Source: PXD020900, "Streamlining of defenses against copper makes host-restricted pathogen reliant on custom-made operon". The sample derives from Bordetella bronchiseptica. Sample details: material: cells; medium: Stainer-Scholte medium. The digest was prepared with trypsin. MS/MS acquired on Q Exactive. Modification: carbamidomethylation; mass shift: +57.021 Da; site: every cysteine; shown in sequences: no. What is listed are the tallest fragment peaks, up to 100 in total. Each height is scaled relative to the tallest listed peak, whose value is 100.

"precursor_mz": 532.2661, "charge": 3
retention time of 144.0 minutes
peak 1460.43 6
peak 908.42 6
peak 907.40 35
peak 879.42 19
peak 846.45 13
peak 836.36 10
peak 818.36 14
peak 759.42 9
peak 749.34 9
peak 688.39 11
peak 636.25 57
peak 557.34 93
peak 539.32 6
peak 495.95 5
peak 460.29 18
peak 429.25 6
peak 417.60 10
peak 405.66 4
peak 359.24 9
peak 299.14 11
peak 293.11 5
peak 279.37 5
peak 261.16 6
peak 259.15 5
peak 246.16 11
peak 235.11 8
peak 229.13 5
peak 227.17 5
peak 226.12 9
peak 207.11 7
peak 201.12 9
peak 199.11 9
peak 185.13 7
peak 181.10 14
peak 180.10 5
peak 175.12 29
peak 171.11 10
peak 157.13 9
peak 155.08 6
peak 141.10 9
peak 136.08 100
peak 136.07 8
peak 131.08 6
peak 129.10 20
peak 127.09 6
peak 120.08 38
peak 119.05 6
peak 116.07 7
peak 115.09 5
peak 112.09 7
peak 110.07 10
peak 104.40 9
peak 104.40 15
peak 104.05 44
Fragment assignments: 557.34 y5; 636.25 b5; 104.05 imm(M); 120.08 imm(F); 907.40 b8; 175.12 y1; 879.42 a8; 460.29 y4; 818.36 b7-H2O; 181.10 internal PT-H2O; 846.45 y8; 246.16 y2; 688.39 y6; 836.36 b7; 171.11 internal PT-CO; 759.42 y7; 749.34 b6; 199.11 internal PT; 157.13 internal LA-CO; 359.24 y3; 201.12 internal LS; 185.13 internal LA; 112.09 imm(R-NH3); 539.32 y5-H2O; 229.13 y2-NH3
Putative peptide: RFGCDLSAMPTLAR
Probability correct: 0.99
Modifications: only the fixed ones | Calculated mass: 1593.7756 Da | Matched intensity: 62% | Bonds covered: 9 of 13 | Species: Bordetella bronchiseptica | Order not fixed by the main ion series: R1-D5